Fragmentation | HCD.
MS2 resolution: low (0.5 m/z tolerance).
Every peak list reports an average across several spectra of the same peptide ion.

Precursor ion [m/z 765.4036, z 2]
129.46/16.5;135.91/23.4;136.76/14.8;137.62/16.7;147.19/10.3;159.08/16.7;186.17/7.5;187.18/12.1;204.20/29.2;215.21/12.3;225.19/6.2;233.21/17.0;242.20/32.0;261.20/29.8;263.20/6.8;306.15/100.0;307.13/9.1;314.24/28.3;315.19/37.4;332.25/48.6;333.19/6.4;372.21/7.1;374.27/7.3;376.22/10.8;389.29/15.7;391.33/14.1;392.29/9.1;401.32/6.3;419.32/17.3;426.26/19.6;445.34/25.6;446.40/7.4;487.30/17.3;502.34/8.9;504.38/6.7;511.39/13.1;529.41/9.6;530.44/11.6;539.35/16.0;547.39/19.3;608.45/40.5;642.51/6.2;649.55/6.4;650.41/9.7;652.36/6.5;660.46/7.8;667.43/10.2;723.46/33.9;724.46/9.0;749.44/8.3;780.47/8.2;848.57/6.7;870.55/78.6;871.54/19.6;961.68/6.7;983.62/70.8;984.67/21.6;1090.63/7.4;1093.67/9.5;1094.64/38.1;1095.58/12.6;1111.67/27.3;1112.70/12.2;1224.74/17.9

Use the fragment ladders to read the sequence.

Converting the precursor at m/z 765.4036 (2+) to neutral mass gives 1528.793 Da.

y ladder, starting at 19.018 for water plus a proton, read from the C-terminus:
y1 147.19: +128.17 = K/Q
y2 204.20: +57.01 = G
y3 332.25: +128.05 = K/Q
y4 445.34: +113.09 = L/I
y5 608.45: +163.11 = Y
y6 723.46: +115.01 = D
y7 870.55: +147.09 = F
y8 983.62: +113.07 = L/I
y9 1111.67: +128.05 = K/Q
y10 1224.74: +113.07 = L/I
End of the y ladder to MH+: 305.06 = a gap of unknown composition

Take a proton (1.007) as the start and read the b series from the N-terminus:
b2 159.08: +158.07 = a gap that may be A + S, or G + T (this step gives no order)
b3 306.15: +147.07 = F
b4 419.32: +113.17 = L/I
b5 547.39: +128.07 = K/Q
b6 660.46: +113.07 = L/I

Sequence with mass gaps: [gap 158.07]FL(K/Q)LFDYL(K/Q)G(K/Q). Any L could be I.

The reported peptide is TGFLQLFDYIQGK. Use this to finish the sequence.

TG weighs 158.069, for the gap of 158.07.
Calculated mass 1528.793 Da; observed 1528.793 Da.

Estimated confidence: near certain
Annotated peaks: 147.19 -> y1 | 159.08 -> b2 | 186.17 -> y2-18 | 187.18 -> y2-17 | 204.20 -> y2 | 306.15 -> b3 | 314.24 -> y3-18 | 332.25 -> y3 | 391.33 -> a4 | 401.32 -> b4-18 | 419.32 -> b4 | 445.34 -> y4 | 446.40 -> y4 M+1 | 529.41 -> b5-18 | 530.44 -> b5-17 | 547.39 -> b5 | 608.45 -> y5 | 642.51 -> b6-18 | 660.46 -> b6 | 723.46 -> y6 | 724.46 -> y6 M+1 | 870.55 -> y7 | 871.54 -> y7 M+1 | 983.62 -> y8 | 984.67 -> y8 M+1 | 1093.67 -> y9-18 | 1094.64 -> y9-17 | 1095.58 -> y9-17 M+1 | 1111.67 -> y9 | 1112.70 -> y9 M+1 | 1224.74 -> y10